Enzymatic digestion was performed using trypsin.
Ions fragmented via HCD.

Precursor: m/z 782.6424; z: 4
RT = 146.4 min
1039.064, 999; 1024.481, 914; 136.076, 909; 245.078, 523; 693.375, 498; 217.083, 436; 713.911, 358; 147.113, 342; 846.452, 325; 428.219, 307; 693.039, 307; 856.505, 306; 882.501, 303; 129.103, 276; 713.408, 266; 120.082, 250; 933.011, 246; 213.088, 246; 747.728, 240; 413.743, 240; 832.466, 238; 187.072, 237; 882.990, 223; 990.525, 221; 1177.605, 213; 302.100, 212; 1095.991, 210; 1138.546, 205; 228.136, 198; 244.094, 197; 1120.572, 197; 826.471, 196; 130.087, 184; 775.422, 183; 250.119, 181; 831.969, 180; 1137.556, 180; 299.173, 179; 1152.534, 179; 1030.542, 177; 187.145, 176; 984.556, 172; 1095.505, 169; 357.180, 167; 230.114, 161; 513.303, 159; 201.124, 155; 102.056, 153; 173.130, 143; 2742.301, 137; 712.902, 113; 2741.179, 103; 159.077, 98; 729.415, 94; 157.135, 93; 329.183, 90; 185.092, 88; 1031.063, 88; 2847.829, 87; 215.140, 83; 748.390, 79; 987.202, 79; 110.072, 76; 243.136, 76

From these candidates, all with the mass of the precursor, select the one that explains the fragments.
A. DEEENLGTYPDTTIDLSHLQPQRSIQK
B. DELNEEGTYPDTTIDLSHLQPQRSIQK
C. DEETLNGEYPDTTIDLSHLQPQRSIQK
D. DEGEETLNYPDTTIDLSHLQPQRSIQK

Option D. How many b and y ions does each candidate match? 12 for A, 12 for B, 12 for C and 14 for D.

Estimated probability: 99%
Identified fragments:
102.056: imm. E
110.072: imm. H
129.103: y1-H2O
130.087: y1-NH3
136.076: imm. Y
147.113: y1
159.077: int. EG-CO
173.130: int. LS-CO
185.092: int. PD-CO
187.072: int. EG
187.145: int. TL-CO
201.124: int. LS
213.088: int. PD
215.140: int. TL
217.083: a2
228.136: int. LN
245.078: b2
302.100: b3
329.183: int. TLN
693.039: y18+++
693.375: y18+++ isotope
775.422: y13++
831.969: y14++
832.466: y14++ isotope
856.505: y7
882.501: y15++
933.011: y16++
984.556: y8
990.525: y17++
1030.542: y18-NH3++
1039.064: y18++
1120.572: y19++
1177.605: y20++